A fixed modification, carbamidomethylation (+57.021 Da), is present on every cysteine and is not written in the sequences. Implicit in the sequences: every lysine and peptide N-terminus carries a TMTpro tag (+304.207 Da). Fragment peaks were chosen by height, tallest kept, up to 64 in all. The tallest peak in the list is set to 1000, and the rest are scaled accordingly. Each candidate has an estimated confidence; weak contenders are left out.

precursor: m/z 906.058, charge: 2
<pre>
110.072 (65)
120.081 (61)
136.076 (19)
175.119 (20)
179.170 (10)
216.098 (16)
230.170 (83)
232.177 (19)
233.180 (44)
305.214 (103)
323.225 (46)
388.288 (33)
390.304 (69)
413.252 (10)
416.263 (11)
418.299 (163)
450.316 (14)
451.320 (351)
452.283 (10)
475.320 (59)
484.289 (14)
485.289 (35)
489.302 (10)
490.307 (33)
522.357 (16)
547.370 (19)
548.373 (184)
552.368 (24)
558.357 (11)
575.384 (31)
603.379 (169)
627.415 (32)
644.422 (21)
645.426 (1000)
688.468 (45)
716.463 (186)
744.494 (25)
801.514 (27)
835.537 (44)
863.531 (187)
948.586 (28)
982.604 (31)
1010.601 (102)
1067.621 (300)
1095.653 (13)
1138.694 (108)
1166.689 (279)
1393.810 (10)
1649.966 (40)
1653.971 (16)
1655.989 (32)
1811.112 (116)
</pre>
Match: IGQLFFGVPPK
ID confidence: 0.99
PTMs: only the fixed ones
Backbone bonds with an ion: 10 of 10
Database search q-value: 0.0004
Protein match: Golgi to ER traffic protein 4 homolog (GET4, A0A9F2R9S4)
Position in protein: 277-287
Neutral mass: 1810.101 Da
Ions assigned:
  645.426 y3
  451.320 y1
  1067.621 b7
  1166.689 b8
  863.531 b5
  716.463 b4
  548.373 y2
  603.379 b3
  418.299 b1
  1811.112 precursor
  1138.694 a8
  305.214 cleaved tag
  1010.601 b6
  390.304 a1
  120.081 immonium F
  475.320 b2
  688.468 a4
  835.537 a5
  627.415 y3-H2O
  575.384 a3
  982.604 a6
  948.586 y6
  801.514 y5
  744.494 y4
  1095.653 y7
  1393.810 y10

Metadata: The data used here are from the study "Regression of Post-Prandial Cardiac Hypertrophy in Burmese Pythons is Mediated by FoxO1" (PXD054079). The sample material stems from Python bivittatus. Conditions of this sample: material: heart ventricle tissue; mixed: pooled feeding timepoints (TMT multiplex). The protease used was trypsin. Which instrument? Q Exactive HF-X. Note that fragments of known charge are reported as if singly charged.